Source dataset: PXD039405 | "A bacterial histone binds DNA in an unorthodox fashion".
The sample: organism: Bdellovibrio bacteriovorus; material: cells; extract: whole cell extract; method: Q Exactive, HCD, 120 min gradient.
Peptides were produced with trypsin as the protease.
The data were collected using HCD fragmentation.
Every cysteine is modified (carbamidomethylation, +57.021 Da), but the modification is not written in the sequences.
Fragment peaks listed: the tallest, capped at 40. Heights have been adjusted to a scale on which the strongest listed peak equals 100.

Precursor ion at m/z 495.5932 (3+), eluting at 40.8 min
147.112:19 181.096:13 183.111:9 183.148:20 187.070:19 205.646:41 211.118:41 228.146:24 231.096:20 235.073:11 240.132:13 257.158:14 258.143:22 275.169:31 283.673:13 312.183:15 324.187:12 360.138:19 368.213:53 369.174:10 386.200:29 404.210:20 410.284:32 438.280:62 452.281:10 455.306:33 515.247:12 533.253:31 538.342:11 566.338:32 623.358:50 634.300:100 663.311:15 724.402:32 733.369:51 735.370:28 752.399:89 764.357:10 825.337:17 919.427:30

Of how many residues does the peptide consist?
The peptide is 13 residues long.

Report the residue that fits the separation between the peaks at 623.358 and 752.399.
It works out to 129.041, which fits glutamate (E) (residue mass 129.043).

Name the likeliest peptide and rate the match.
ARPIQGEVTEEQK
Estimated confidence: 0.99

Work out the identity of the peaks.
634.300,y5
752.399,b7
438.280,b4
733.369,y6
623.358,b6
211.118,b2-NH3
410.284,a4
724.402,a7
566.338,b5
275.169,y2
533.253,y4
919.427,y8
386.200,y3-H2O
735.370,b7-NH3
228.146,b2
258.143,y2-NH3
231.096,internal TE
404.210,y3
187.070,internal GE
147.112,y1
360.138,internal TEE
312.183,b6++
257.158,y2-H2O
283.673,b5++
515.247,y4-H2O
538.342,a5

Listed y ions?
y1, y2, y3, y4, y5, y6 and y8.

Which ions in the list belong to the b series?
b2, b4, b5, b6 and b7.

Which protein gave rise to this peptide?
ATP-dependent RNA helicase (rhlB, Q6MHS8, Bdellovibrio bacteriovorus), residues 66 to 78.